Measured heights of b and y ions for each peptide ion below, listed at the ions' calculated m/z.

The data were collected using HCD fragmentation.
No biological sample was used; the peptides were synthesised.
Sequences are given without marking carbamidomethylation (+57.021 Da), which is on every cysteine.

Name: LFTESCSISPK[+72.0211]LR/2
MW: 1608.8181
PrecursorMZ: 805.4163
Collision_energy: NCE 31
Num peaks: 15
175.119 100 y_1
261.160 55 b_2
288.203 8 y_2
362.207 5 b_3
488.319 1 y_3
491.250 6 b_4
516.779 1 y_8^2+
578.282 8 b_5
585.372 45 y_4
661.818 2 b_11^2+
672.404 64 y_5
785.488 20 y_6
825.345 1 b_7
872.520 31 y_7
1025.461 6 b_9

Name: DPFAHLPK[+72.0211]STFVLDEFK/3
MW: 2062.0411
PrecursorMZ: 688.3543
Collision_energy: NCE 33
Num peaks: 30
147.113 17 y_1
213.087 15 b_2
294.181 41 y_2
360.155 10 b_3
423.224 19 y_3
431.193 7 b_4
489.756 31 b_8^2+
533.272 5 b_9^2+
538.251 41 y_4
568.251 36 b_5
643.337 2 y_10^2+
651.335 80 y_5
681.336 100 b_6
691.864 17 y_11^2+
748.406 3 y_12^2+
750.403 73 y_6
778.388 8 b_7
816.935 1 y_13^2+
897.472 60 y_7
925.988 5 y_15^2+
974.514 2 y_16^2+
978.504 20 b_8
998.519 28 y_8
1065.536 6 b_9
1085.551 40 y_9
1166.584 6 b_10
1285.667 7 y_10
1313.652 4 b_11
1382.720 30 y_11
1495.804 5 y_12

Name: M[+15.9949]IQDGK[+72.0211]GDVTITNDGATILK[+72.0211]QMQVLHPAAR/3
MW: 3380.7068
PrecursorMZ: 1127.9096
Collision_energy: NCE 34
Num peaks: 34
175.119 18 y_1
246.156 5 y_2
261.127 16 b_2
317.193 4 y_3
389.185 22 b_3
414.246 100 y_4
504.212 7 b_4
551.305 45 y_5
561.234 4 b_5
664.389 24 y_6
675.869 2 y_11^2+
732.411 2 y_12^2+
761.350 6 b_6
763.457 16 y_7
839.477 2 y_14^2+
891.516 16 y_8
903.506 3 y_16^2+
933.398 2 b_8
1018.041 2 y_18^2+
1022.556 21 y_9
1032.467 3 b_9
1068.565 5 y_19^2+
1125.107 2 y_20^2+
1150.615 25 y_10
1175.631 5 y_21^2+
1225.165 2 y_22^2+
1311.189 6 y_24^2+
1350.731 25 y_11
1463.815 24 y_12
1576.899 7 y_13
1677.947 7 y_14
1748.984 2 y_15
1806.005 7 y_16
1921.032 3 y_17

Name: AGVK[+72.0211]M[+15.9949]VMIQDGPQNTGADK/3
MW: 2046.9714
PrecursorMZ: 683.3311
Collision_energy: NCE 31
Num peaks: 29
129.066 5 b_2
147.113 44 y_1
228.134 18 b_3
246.127 19 y_5^2+
262.140 48 y_2
337.681 10 b_6^2+
367.177 1 y_7^2+
390.198 38 y_4
403.201 10 b_7^2+
415.704 36 y_8^2+
428.250 39 b_4
444.215 16 y_9^2+
459.743 3 b_8^2+
491.246 33 y_5
575.286 62 b_5
581.286 9 b_10^2+
605.289 43 y_6
622.299 5 y_12^2+
674.354 100 b_6
722.352 12 b_13^2+
733.348 18 y_7
779.374 3 b_14^2+
805.395 64 b_7
830.400 35 y_8
887.422 49 y_9
918.479 28 b_8
1002.449 75 y_10
1130.507 13 y_11
1243.591 14 y_12

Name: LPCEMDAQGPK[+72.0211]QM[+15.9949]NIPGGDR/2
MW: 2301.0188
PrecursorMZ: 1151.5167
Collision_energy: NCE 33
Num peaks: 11
175.119 20 y_1
211.144 5 b_2
404.189 7 y_4
501.242 100 y_5
614.326 6 y_6
728.369 5 y_7
743.359 6 y_13^2+
1002.402 7 b_9
1003.463 6 y_9
1357.653 22 y_12
1556.749 7 y_14